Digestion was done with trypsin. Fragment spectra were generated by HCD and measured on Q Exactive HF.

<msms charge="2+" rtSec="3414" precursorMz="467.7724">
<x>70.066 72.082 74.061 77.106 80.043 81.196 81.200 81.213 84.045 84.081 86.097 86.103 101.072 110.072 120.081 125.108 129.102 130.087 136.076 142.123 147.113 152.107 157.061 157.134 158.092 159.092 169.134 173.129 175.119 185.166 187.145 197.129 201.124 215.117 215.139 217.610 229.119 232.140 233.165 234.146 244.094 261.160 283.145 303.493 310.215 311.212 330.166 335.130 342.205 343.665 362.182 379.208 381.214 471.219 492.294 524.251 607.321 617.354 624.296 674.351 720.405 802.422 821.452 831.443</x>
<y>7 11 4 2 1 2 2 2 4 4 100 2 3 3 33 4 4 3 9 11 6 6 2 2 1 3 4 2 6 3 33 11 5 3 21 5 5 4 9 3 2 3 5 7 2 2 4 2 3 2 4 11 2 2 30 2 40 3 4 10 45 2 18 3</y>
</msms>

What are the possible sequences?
{"LTLDLFGR": 0.99}

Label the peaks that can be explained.
74.06 [T immonium], 86.10 [L/I immonium], 120.08 [F immonium], 158.09 [y1-NH3], 175.12 [y1], 187.15 [a2], 197.13 [b2-H2O], 201.12 [internal LD-CO], 215.12 [y2-NH3], 215.14 [b2], 229.12 [internal LD], 232.14 [y2], 233.17 [internal LF-CO], 261.16 [internal LF], 310.22 [b3-H2O], 330.17 [internal TLD], 342.21 [internal LDL], 362.18 [y3-NH3], 379.21 [y3], 492.29 [y4], 607.32 [y5], 720.41 [y6], 821.45 [y7]

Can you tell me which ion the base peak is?
Ion: L/I immonium. m/z: 86.097. Corresponds to the immonium ion of leucine or isoleucine.

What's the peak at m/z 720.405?
m/z 720.405 is y6: the last 6 residues (LDLFGR), charge 1+.